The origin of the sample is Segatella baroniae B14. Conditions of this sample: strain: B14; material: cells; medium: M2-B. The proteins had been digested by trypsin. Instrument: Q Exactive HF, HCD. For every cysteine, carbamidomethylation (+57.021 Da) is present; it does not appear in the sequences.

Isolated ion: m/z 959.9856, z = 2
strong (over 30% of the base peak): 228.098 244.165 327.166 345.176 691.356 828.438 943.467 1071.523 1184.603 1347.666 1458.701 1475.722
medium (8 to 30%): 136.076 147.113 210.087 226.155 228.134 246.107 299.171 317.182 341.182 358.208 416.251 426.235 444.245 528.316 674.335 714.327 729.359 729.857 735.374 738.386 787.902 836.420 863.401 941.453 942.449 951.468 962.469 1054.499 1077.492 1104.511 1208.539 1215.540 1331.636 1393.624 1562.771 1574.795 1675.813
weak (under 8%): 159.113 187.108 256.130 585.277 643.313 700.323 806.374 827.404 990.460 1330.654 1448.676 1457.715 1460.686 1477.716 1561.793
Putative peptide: ASSVVQYLQDHYGINPK
Conf.: 99%
PTMs: none | Chemical formula: C86H131N23O27 | Calculated monoisotopic mass: 1917.9585 Da | Matched intensity: 67% | Protein's organism: Segatella baroniae | Measured neutral mass: 1917.957 Da
Fragment matches: {"Y immonium": 136.076, "y1": 147.113, "SV-CO internal": 159.113, "SV internal": 187.108, "y2-H2O": 226.155, "b3-H2O": 228.098, "VQ internal": 228.134, "y2": 244.165, "b3": 246.107, "a4": 317.182, "b4-H2O": 327.166, "y3-NH3": 341.182, "b4": 345.176, "y3": 358.208, "a5": 416.251, "b5-H2O": 426.235, "b5": 444.245, "y5": 528.316, "y11^2": 674.335, "y12-H2O^2": 729.359, "y12-NH3^2": 729.857, "b7": 735.374, "y13^2": 787.902, "y7": 828.438, "y8": 943.467, "parent-NH3^2": 951.468, "y9-NH3": 1054.499, "y9": 1071.523, "y10": 1184.603, "y11-NH3": 1330.654, "y11": 1347.666, "b13": 1448.676, "y12-H2O": 1457.715, "y12-NH3": 1458.701, "y12": 1475.722, "y13": 1574.795, "b15": 1675.813}